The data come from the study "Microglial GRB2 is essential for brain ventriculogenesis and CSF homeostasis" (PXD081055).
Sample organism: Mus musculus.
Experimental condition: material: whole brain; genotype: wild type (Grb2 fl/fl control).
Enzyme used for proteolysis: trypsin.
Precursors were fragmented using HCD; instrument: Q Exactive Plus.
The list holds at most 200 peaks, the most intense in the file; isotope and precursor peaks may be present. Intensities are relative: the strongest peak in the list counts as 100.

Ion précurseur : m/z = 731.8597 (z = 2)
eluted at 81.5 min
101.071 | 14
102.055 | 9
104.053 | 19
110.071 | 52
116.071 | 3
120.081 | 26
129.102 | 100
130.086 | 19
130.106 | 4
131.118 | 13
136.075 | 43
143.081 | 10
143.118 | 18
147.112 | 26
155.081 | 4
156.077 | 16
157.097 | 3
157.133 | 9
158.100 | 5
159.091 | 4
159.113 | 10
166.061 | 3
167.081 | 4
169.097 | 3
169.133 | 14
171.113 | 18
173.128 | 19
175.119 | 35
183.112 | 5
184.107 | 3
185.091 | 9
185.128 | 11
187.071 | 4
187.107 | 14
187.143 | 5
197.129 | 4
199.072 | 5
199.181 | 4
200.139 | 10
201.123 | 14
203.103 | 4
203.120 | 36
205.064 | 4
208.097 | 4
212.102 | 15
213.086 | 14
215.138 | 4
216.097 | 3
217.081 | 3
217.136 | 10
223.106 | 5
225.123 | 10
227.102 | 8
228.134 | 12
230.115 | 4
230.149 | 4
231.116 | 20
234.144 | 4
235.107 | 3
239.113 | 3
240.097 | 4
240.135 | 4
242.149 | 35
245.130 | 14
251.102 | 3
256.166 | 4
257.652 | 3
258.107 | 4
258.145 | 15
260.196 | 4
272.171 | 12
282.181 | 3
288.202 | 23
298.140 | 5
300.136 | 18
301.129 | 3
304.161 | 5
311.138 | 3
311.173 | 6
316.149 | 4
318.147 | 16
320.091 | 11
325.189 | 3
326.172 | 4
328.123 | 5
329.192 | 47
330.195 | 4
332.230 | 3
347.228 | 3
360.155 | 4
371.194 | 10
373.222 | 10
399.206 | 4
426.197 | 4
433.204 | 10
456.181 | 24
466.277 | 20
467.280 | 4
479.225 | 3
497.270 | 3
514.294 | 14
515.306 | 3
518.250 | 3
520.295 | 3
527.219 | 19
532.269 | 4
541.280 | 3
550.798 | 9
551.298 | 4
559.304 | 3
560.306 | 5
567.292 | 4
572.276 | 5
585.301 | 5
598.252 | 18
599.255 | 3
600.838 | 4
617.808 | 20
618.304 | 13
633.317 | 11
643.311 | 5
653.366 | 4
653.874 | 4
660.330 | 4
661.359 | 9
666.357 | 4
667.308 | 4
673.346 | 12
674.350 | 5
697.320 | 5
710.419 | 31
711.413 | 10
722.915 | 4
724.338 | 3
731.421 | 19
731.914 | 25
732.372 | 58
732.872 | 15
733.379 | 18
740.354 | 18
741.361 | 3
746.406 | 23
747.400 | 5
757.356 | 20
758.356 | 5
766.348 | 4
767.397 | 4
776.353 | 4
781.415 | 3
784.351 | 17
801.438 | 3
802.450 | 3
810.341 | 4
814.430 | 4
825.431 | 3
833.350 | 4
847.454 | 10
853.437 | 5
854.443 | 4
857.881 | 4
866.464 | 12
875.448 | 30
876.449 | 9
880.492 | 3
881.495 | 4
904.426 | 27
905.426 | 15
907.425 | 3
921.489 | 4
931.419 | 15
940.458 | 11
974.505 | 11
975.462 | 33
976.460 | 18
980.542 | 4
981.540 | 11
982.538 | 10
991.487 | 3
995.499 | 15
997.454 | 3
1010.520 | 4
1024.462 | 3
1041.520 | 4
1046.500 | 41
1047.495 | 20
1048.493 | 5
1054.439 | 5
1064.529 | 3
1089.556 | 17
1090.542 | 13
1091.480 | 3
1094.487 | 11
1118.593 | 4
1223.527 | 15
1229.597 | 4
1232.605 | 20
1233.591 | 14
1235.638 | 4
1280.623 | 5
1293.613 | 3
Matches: {"MVSVAAFNAAGDGPR": 0.99}
Mods: none; Elemental formula: C62H99N19O20S; Precursor error: +1.0 ppm; Matched intensity: 24%; Source protein: Protein sidekick-2 (Sdk2, Q6V4S5); Protein's organism: Mus musculus; Measured neutral mass: 1461.705 Da; Cleavage: one end was not made by the enzyme; Order taken from the database: M1-V2, A10-D12
What each peak is: y3 329.192, y11 1046.500, a2 203.120, y1 175.119, VAA internal 242.149, y10 975.462, y9 904.426, immonium F 120.081, y11 M+1 1047.495, y13 1232.605, b2 231.116, y8 757.356, immonium M 104.053, b3-H2O 300.136, y10 M+1 976.460, b3 318.147, y9 M+1 905.426, SVA internal 258.145, y2 272.171, y7 643.311, y6 572.276, y8 M+1 758.356, y11 M+2 1048.493, y3 M+1 330.195, SVA-H2O internal 240.135, b4-H2O 399.206, y10-H2O^2 479.225, b6-H2O 541.280